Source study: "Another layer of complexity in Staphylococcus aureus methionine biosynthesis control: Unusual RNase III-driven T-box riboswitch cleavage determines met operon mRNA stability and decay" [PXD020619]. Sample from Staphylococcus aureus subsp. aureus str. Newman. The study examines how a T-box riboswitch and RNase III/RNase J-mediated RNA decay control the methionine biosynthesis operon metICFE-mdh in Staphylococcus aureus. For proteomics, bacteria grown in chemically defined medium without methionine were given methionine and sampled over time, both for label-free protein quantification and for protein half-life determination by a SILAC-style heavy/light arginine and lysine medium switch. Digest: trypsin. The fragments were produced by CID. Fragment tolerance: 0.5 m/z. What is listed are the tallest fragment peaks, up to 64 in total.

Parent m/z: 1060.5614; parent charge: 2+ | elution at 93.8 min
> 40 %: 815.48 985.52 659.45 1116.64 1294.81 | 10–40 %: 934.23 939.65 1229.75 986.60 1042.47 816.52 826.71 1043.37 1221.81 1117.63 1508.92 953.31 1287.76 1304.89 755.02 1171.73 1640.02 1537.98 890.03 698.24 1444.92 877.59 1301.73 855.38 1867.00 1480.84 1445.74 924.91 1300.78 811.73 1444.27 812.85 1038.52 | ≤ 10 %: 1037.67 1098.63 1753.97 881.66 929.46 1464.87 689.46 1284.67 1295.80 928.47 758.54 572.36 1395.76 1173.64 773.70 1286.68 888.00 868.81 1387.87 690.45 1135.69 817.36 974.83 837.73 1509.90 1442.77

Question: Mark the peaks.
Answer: 826.71 -> y7, 1221.81 -> y10, 1480.84 -> y13, 1537.98 -> y14, 890.03 -> y16++, 939.65 -> y17++, 1294.81 -> b12, 1395.76 -> b13, 1508.92 -> b14, 755.02 -> b14++, 1640.02 -> b15, 1753.97 -> b16, 877.59 -> b16++, 1867.00 -> b17, 934.23 -> b17++, 974.83 -> b18-H2O++, 1037.67 -> y9-H2O or a10, 1295.80 -> b12 13C, 1509.90 -> b14 13C

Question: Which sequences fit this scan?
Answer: IEVIQGGSDR(+10.01)NDTIMNIVK(+8.01)
P(correct): 0.99
Next best: -

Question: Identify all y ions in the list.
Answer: y7, y10, y13, y14, y16 and y17.

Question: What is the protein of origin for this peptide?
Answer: Ribitol-5-phosphate cytidylyltransferase 1 (tarI1, Q99WW8), residues 75 to 93.

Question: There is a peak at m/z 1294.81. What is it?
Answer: The annotation at m/z 1294.81 is b12, which stands for the first 12 residues (IEVIQGGSDRND), charge 1+.

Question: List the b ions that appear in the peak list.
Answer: b12, b13, b14, b15, b16 and b17.